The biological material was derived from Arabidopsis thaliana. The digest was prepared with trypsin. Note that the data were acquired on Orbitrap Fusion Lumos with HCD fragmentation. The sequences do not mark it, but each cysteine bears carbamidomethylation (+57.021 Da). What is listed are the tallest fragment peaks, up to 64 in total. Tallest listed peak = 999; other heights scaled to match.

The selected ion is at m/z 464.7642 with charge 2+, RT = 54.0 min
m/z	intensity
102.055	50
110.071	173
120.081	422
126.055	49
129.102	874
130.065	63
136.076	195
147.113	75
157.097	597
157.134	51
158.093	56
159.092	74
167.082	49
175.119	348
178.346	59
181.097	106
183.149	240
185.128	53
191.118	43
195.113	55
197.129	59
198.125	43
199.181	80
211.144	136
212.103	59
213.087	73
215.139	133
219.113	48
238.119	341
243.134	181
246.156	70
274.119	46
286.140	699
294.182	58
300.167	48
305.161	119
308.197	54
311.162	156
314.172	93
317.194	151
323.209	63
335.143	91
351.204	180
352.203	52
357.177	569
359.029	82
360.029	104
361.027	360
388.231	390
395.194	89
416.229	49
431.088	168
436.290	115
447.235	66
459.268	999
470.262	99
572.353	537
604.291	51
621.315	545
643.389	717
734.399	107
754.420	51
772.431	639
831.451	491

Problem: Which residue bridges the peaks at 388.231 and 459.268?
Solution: Difference 71.037, in line with alanine (A) (residue mass 71.037).

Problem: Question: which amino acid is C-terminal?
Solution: Arginine, written R.

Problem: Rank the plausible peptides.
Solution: (+43.01)-IEALAAAAR
Estimated probability: 90%
Alternatives: none in contention

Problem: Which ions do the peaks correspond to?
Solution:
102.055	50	E immonium
110.071	173	?
120.081	422	?
126.055	49	?
129.102	874	a1
130.065	63	?
136.076	195	?
147.113	75	?
157.097	597	b1
157.134	51	AL-CO internal
158.093	56	y1-NH3
159.092	74	?
167.082	49	?
175.119	348	y1
178.346	59	?
181.097	106	?
183.149	240	?
185.128	53	AL internal
191.118	43	?
195.113	55	?
197.129	59	?
198.125	43	?
199.181	80	?
211.144	136	?
212.103	59	?
213.087	73	?
215.139	133	?
219.113	48	?
238.119	341	?
243.134	181	?
246.156	70	y2
274.119	46	?
286.140	699	b2
294.182	58	?
300.167	48	y3-NH3
305.161	119	?
308.197	54	?
311.162	156	?
314.172	93	EAL internal
317.194	151	y3
323.209	63	?
335.143	91	?
351.204	180	?
352.203	52	?
357.177	569	b3
359.029	82	?
360.029	104	?
361.027	360	?
388.231	390	y4
395.194	89	?
416.229	49	?
431.088	168	?
436.290	115	?
447.235	66	?
459.268	999	y5
470.262	99	b4
572.353	537	y6
604.291	51	?
621.315	545	?
643.389	717	y7
734.399	107	?
754.420	51	?
772.431	639	y8
831.451	491	?

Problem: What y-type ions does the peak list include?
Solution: y1, y2, y3, y4, y5, y6, y7 and y8.